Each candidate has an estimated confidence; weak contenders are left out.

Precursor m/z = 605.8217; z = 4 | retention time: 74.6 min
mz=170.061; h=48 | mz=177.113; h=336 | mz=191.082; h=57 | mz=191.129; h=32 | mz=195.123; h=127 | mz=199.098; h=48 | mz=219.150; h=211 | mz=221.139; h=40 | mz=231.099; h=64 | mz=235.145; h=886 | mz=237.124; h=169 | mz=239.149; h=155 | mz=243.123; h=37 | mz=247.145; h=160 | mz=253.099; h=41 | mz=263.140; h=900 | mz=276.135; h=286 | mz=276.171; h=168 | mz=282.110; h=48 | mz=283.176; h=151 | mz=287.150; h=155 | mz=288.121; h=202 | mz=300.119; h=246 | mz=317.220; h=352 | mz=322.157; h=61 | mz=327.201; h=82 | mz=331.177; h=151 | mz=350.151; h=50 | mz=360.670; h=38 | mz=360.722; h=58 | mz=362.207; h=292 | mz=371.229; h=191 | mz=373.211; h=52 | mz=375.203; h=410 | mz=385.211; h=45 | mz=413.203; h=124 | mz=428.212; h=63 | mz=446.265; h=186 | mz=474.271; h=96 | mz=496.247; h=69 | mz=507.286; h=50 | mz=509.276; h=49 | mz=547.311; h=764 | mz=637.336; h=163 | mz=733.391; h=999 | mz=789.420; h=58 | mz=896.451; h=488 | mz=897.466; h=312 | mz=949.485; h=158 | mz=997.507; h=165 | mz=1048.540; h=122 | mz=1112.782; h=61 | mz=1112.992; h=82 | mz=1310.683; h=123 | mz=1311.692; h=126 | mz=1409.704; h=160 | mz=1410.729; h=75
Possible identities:
  VYVFQVFKPSDLTYWTEGLK (99%)
Mods: none
Chemical formula: C118H170N24O31
Monoisotopic mass: 2419.2464 Da
Precursor mass error: +4.7 ppm
Matched intensity: 72%
Backbone bonds with an ion: 12 of 19
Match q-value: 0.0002
Species: Dictyostelium discoideum
Residues the ladder does not order: V1-Y2, V6-K8, P9-D11, G18-K20
Identified fragments: 317.220 is y3 +GLK | 446.265 is y4 +E | 547.311 is y5 +T | 733.391 is y6 +W | 896.451 is y7 +Y | 997.507 is y8 +T | 1409.704 is y12 | 263.140 is b2 +VY | 362.207 is b3 +V | 509.276 is b4 +F | 637.336 is b5 +Q | 1310.683 is b11 | 235.145 is a2 | 219.150 is internal VF-CO | 231.099 is internal TE | 247.145 is internal VF | 276.135 is internal FQ | 276.171 is internal FK | 282.110 is internal PSD-H2O | 288.121 is internal TEG | 300.119 is internal PSD | 322.157 is internal YW-CO | 350.151 is internal YW | 375.203 is internal VFQ | 413.203 is internal PSDL | 474.271 is internal VFQV | 1311.692 is b11 isotope

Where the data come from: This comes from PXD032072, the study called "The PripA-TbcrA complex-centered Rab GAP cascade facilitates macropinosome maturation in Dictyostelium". The sample originates from Dictyostelium discoideum. The protease used was trypsin. How were the spectra acquired? On Q Exactive, using HCD.